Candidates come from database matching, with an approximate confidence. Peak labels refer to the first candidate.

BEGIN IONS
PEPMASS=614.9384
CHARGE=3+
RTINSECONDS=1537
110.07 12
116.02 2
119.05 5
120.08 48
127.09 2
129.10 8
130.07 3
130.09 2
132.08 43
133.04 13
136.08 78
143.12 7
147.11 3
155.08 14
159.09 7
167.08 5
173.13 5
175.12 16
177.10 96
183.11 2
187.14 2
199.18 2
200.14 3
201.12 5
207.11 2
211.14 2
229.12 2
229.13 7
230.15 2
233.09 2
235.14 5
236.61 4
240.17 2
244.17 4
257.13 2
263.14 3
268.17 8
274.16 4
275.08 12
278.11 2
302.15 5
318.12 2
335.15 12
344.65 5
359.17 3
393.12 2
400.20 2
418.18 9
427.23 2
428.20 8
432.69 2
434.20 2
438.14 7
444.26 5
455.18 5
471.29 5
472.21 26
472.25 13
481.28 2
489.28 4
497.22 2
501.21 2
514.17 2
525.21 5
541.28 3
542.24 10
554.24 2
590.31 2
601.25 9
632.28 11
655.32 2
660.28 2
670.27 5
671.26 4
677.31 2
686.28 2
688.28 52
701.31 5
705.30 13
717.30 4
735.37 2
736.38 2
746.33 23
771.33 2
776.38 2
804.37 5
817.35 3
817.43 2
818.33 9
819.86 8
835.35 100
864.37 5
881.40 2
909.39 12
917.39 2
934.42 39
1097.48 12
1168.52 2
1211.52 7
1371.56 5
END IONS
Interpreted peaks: y1+ = 175.12, y2+ = 335.15, y3+ = 472.21, y3++ = 236.61, y4+ = 601.25, y5+ = 688.28, y5++ = 344.65, y6+ = 835.35, y6++ = 418.18, y7+ = 934.42, y8+ = 1097.48, y9+ = 1211.52, y10+ = 1371.56, y10++ = 686.28, y12++ = 771.33, y13++ = 819.86, b2+ = 302.15, b3+ = 359.17, b4+ = 472.25, b5+ = 632.28, b6+ = 746.33, b7+ = 909.39, y2-NH3+ = 318.12, y3-NH3+ = 455.18, y5-H2O+ = 670.27, y5-NH3+ = 671.26, y6-H2O+ = 817.35, y6-NH3+ = 818.33, y7-NH3+ = 917.39, a1+ = 177.10, a2+ = 274.16, a4+ = 444.26, a7+ = 881.40, int. PG-CO = 127.09, int. PG = 155.08, int. YV-CO = 235.14, int. YV = 263.14, int. PGL = 268.17, int. C[Carbamidomethyl]N = 275.08, int. NY = 278.11, int. PGLC[Carbamidomethyl] = 428.20, int. C[Carbamidomethyl]NY = 438.14, int. FSEH = 501.21, int. SEHC[Carbamidomethyl] = 514.17, int. PGLC[Carbamidomethyl]N = 542.24, int. PGLC[Carbamidomethyl]NY = 705.30, immonium H = 110.07, immonium F = 120.08, immonium C(cam) = 133.04, immonium Y = 136.08
Likeliest peptide: [Carbamidomethyl]-FPGLC[Carbamidomethyl]NYVFSEHC[Carbamidomethyl]R (confidence 0.90)
Chemical formula: C81H115N23O23S2
Calculated mass: 1841.7978 Da
Precursor error: -2.4 ppm
Matched intensity: 79%

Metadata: Sample organism: Homo sapiens. Experimental condition: material: sputum. Enzyme: trypsin. Tandem mass spectra were obtained on Q Exactive HF.